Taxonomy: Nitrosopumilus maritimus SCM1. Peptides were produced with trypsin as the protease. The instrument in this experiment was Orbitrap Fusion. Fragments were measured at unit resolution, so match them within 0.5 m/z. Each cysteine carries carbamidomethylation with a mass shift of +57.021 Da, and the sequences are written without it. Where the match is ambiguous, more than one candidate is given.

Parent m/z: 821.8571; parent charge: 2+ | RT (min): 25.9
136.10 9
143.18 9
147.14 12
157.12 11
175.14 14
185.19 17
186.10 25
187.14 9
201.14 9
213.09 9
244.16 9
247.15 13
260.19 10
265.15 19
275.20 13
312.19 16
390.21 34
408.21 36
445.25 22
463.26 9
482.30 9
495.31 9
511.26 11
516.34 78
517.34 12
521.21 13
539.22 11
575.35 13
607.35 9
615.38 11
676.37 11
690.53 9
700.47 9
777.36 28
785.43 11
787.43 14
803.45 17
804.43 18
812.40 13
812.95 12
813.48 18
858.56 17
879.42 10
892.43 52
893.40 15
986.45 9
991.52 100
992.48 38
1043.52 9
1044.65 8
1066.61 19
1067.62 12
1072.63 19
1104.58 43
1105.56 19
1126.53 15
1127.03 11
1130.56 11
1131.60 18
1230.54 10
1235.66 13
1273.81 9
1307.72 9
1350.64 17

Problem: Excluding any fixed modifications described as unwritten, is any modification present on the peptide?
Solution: No modification to report.

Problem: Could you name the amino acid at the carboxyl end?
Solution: Arginine, written R.

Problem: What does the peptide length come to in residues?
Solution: A total of 13 residues.

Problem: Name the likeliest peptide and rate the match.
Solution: EYDMIVDCTGFHR - very high

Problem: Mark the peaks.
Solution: y1 175.14; y2 312.19; y4 516.34; y6 777.36; y7 892.43; y8 991.52; y9 1104.58; y10 1235.66; y11 1350.64; b3 408.21; b4 539.22; y1-18 157.12; b2-18 275.20; b3-18 390.21; b4-18 521.21; a2 265.15; a4 511.26; prec-18^2 812.95; immonium Y 136.10; y4 isotope 517.34; y7 isotope 893.40; y8 isotope 992.48; y9 isotope 1105.56

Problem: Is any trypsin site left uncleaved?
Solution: Zero missed sites.

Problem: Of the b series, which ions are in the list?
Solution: b3 and b4.

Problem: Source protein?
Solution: Dehydrogenase (Flavoprotein)-like protein (Nmar_0359, A9A471), residues 116 to 128.